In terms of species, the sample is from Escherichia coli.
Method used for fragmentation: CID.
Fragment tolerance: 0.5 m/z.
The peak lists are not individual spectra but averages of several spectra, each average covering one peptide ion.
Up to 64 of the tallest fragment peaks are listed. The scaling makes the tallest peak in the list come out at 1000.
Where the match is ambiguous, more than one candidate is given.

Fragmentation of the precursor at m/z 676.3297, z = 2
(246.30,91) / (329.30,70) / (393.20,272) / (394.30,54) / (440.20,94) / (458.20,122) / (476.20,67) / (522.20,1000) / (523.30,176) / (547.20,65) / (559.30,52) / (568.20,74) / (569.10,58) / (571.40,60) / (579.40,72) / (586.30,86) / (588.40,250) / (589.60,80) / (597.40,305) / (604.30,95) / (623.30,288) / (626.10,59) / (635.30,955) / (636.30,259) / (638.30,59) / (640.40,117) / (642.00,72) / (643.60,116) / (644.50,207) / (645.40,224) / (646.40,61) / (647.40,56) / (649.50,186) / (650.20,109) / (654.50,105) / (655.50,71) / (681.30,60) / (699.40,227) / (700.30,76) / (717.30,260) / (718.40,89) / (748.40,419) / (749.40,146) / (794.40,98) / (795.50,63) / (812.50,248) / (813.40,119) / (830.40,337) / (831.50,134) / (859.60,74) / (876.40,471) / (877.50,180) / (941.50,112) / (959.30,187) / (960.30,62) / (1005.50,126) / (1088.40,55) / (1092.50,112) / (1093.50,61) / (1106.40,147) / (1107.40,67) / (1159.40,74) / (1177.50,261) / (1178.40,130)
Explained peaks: {"y3 +M(ox)AR": 393.20, "y4 +E": 522.20, "y5 +I": 635.30, "y6 +I": 748.40, "y7 +Q": 876.40, "y8 +E": 1005.50, "y9 +S": 1092.50, "y10²⁺ +T": 597.40, "b5": 476.20, "b6 +Q": 604.30, "b7 +I": 717.30, "b8 +I": 830.40, "b9 +E": 959.30, "b10 +M(ox)": 1106.40, "b11 +A": 1177.50, "y10-H2O²⁺": 588.40, "b5-H2O": 458.20, "b6-H2O": 586.30, "b9-H2O": 941.50, "b10-H2O": 1088.40, "b11-H2O": 1159.40, "y3 13C": 394.30, "y4 13C": 523.30, "y5 13C": 636.30, "b7 13C": 718.40, "y6 13C": 749.40, "b8 13C": 831.50, "y7 13C": 877.50, "b9 13C": 960.30, "y9 13C": 1093.50, "b10 13C": 1107.40, "b11 13C": 1178.40}
Assignment: GTTSEQIIEM(ox)AR (99%)
PTMs: oxidation on M10 | Formula: C54H94N16O22S | Theoretical neutral mass: 1350.6449 Da | Bonds covered: 10 of 11 | Protein match: Amidophosphoribosyltransferase (purF, P0AG16) | Organism: Escherichia coli | Order not shown by the fragments: G1-T2